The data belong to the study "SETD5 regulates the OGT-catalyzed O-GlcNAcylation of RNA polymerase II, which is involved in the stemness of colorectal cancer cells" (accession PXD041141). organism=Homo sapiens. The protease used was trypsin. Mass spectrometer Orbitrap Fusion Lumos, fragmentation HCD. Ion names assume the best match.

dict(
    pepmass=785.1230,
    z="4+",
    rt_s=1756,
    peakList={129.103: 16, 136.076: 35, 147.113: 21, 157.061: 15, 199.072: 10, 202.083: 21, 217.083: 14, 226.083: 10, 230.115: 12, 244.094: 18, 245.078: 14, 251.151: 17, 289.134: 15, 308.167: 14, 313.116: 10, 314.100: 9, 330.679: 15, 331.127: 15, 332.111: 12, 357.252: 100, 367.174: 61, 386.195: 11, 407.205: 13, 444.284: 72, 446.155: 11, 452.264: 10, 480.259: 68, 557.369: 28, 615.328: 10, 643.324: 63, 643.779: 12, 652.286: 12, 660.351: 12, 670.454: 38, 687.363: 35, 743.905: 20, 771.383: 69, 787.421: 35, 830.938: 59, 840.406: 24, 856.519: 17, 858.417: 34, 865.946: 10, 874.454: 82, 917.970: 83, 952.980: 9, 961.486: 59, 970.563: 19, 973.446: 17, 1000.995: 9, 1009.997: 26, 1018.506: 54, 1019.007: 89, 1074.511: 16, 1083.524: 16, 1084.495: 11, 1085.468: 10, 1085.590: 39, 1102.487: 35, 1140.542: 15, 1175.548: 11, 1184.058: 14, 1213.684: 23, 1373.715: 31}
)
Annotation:
- y(3), 357.252
- y(19)^2+i, 1019.007
- y(17)^2, 917.970
- y(16)^2, 874.454
- y(4), 444.284
- b(6), 771.383
- b(4), 480.259
- b(5), 643.324
- b(3), 367.174
- y(18)^2, 961.486
- y(15)^2, 830.938
- y(19)^2, 1018.506
- y(10), 1085.590
- y(6), 670.454
- y(12)^2, 687.363
- immonium Y, 136.076
- b(9), 1102.487
- y(14)^2, 787.421
- b(7), 858.417
- y(12), 1373.715
- y(5), 557.369
- y(19)-NH3^2, 1009.997
- b(7)-H2O, 840.406
- y(11), 1213.684
- y(1), 147.113
- internal NS, 202.083
- y(13)^2, 743.905
- y(9), 970.563
- internal EN, 244.094
- y(8), 856.519
- internal HL, 251.151
- b(8), 973.446
- y(1)-H2O, 129.103
- y(20)-NH3^2, 1074.511
- y(21)^2, 1140.542
- internal C(cam)K, 289.134
- internal QSN(deam), 331.127
- internal N(deam)E-CO, 217.083
- internal N(deam)E, 245.078
- y(22)^2, 1184.058
- b(2), 230.115
- b(11)^2, 652.286
- internal SN(deam)E, 332.111
- y(22)-NH3^2, 1175.548
- b(6)^2, 386.195
- internal SN(deam)EN, 446.155
- y(16)-NH3^2, 865.946
- a(5), 615.328
- a(4), 452.264
- internal EN-H2O, 226.083
- b(9)-NH3, 1085.468
- internal QSN(deam)-H2O, 313.116
- y(18)-NH3^2, 952.980
- internal SN(deam)E-H2O, 314.100
Peptide matches:
1. TQHLYQSN(deam)ENSSSSSIC(cam)KDNADLLSPLK 95%
Modifications: deamidation on N8 and carbamidomethylation on C17; Chemical formula: C130H209N37O51S; Precursor mass error: +0.3 ppm; Share of listed intensity explained: 93%; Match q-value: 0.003; Protein's organism: Homo sapiens; Neutral mass: 3136.463 Da